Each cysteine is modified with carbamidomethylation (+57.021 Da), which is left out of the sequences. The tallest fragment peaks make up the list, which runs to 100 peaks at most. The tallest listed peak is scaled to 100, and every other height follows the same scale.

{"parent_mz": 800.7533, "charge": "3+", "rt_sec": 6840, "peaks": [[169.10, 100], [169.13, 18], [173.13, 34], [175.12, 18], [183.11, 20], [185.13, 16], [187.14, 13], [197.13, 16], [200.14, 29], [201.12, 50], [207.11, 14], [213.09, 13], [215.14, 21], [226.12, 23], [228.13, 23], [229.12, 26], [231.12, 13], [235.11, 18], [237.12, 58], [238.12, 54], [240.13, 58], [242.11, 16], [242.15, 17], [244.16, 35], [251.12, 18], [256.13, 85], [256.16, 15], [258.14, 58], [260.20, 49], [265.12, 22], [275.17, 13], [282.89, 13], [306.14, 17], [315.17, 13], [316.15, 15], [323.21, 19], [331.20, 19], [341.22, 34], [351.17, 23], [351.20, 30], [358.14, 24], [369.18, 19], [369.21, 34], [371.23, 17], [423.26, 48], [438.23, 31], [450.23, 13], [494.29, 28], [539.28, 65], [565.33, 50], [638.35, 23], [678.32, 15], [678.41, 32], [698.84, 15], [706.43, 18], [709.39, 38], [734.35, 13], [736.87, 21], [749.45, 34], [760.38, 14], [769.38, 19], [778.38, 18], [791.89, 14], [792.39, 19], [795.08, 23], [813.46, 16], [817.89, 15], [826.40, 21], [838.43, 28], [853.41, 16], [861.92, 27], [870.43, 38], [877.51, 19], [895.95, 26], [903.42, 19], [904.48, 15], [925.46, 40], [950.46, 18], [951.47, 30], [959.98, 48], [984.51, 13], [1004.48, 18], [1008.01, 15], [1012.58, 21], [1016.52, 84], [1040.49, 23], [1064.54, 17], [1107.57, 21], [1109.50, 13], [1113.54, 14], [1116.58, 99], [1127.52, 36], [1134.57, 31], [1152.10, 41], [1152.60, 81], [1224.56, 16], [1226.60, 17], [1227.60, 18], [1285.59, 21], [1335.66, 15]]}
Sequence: PASILQEREEQNQQAIAAYLK
How sure: 98%
Mods: none | Calculated mass: 2399.2445 Da | Matched intensity: 44% | Bonds covered: 13 of 20 | From protein: Eukaryotic translation initiation factor 3 subunit A (EIF3A, A0A671XTV4) | Taxon: Sparus aurata | Neutral mass: 2399.238 Da | Order not fixed by the main ion series: E7-Q13, L20-K21
Fragment assignments:
  260.20 y2
  423.26 y3
  494.29 y4
  565.33 y5
  678.41 y6
  749.45 y7
  877.51 y8
  895.95 y15^2
  959.98 y16^2
  1016.52 y17^2
  1116.58 y19^2
  1152.10 y20^2
  169.10 b2
  256.13 b3
  369.21 b4
  826.40 b14^2
  861.92 b15^2
  331.20 y6-NH3^2
  951.47 y16-NH3^2
  1008.01 y17-NH3^2
  1064.54 y18-NH3^2
  1107.57 y19-H2O^2
  238.12 b3-H2O
  351.20 b4-H2O
  817.89 b14-NH3^2
  853.41 b15-NH3^2
  228.13 a3
  341.22 a4
  795.08 p-NH3^3
  256.16 AIA internal
  306.14 AAY internal
  1152.60 y20^2+i

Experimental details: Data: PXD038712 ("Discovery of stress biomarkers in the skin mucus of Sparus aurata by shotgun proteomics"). The sample under study is from Sparus aurata. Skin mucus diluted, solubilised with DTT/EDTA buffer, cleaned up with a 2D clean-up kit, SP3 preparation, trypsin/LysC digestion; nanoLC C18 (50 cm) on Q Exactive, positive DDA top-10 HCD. The sample: material: skin mucus; treatment: hypoxia. The peptides result from digestion with trypsin. Instrument used: Q Exactive.